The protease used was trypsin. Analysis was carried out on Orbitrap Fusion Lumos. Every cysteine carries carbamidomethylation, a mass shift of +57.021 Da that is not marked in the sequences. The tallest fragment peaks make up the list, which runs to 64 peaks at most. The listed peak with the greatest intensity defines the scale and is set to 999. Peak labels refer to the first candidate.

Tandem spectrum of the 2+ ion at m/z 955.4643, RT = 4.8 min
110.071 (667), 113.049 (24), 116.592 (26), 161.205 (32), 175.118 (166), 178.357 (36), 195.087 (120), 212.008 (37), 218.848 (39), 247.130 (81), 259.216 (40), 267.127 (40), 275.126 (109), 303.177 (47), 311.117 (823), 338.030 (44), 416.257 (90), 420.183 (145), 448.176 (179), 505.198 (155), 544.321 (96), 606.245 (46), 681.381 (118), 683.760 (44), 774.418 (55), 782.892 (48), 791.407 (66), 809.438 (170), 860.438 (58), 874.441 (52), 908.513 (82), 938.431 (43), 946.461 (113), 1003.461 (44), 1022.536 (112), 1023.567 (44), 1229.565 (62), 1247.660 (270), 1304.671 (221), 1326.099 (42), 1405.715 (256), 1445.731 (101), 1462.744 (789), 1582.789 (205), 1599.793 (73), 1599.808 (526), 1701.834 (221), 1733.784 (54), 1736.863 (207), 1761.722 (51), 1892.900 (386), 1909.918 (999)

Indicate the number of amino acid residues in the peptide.
It contains 16 residues.

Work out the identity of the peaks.
y1 175.118
y2 303.177
y3 416.257
y4 544.321
y5 681.381
y6 809.438
y7 908.513
y8 1022.536
y10 1247.660
y11 1304.671
y12 1405.715
y13 1462.744
y14 1599.808
y15 1736.863
b2 311.117
b3 448.176
b4 505.198
b5 606.245
y13-NH3 1445.731
y14-NH3 1582.789
y14-H2O++ 791.407
a3 420.183
parent-H2O++ 946.461
parent 1909.918
internal-HG 195.087
internal-HH-CO 247.130
internal-HH 275.126
imm. H 110.071

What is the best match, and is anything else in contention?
{"(+42.01)-MHHGTGPQNVQHQLQR": "99%"}

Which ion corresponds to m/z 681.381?
Identity of m/z 681.381: y5 - the last 5 residues (HQLQR), charge 1+.

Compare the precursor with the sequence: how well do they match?
The error is +0.8 ppm, given a calculated m/z of 955.4635.

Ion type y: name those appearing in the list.
y1, y2, y3, y4, y5, y6, y7, y8, y10, y11, y12, y13, y14 and y15.

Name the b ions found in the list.
b2, b3, b4 and b5.